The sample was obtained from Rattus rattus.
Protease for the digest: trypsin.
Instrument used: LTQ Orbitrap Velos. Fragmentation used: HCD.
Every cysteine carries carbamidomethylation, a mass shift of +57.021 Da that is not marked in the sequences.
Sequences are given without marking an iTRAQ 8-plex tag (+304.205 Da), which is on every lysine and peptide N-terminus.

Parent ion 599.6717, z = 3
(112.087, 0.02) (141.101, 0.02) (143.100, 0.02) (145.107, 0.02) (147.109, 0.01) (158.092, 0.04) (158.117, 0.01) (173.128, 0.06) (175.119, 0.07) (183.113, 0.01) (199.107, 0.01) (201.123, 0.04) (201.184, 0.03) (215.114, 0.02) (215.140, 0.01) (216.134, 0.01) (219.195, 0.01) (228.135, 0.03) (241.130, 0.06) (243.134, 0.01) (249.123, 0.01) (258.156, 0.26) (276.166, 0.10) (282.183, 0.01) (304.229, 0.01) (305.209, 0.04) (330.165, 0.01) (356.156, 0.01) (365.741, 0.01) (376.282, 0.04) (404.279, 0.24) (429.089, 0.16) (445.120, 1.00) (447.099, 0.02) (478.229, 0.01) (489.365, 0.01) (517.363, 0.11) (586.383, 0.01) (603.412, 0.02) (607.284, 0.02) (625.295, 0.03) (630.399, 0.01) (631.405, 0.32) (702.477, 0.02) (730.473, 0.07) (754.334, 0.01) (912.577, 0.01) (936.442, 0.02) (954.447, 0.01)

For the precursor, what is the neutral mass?
First m/z − 1.00728, then × 3: 1795.993 Da.

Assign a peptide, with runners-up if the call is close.
VLNVISLEFSDTR, 0.99

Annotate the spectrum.
y1 +R at 175.119; y2 +T at 276.166; y4 +SD at 478.229; y5 +F at 625.295; y6 +E at 754.334; y8 +SL at 954.447; b1 +V at 404.279; b2 +L at 517.363; b3 +N at 631.405; b4 +V at 730.473; y1-17 at 158.092; y2-18 at 258.156; y5-18 at 607.284; y8-18 at 936.442; b6-18 at 912.577; a1 at 376.282; a2 at 489.365; a3 at 603.412; a4 at 702.477; internal IS-28 at 173.128; internal IS-18 at 183.113; internal IS at 201.123; internal LE-28 at 215.140; internal LN at 228.135; internal LE at 243.134; internal SLE at 330.165; imm. R-17 at 112.087; cleaved tag at 305.209

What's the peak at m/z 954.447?
The signal at m/z 954.447 is annotated y8: the last 8 residues (SLEFSDTR), charge 1+.

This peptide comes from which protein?
Histone lysine demethylase PHF8 (Phf8, D4AD31, Rattus norvegicus), residues 187 to 199.

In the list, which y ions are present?
y1, y2, y4, y5, y6 and y8.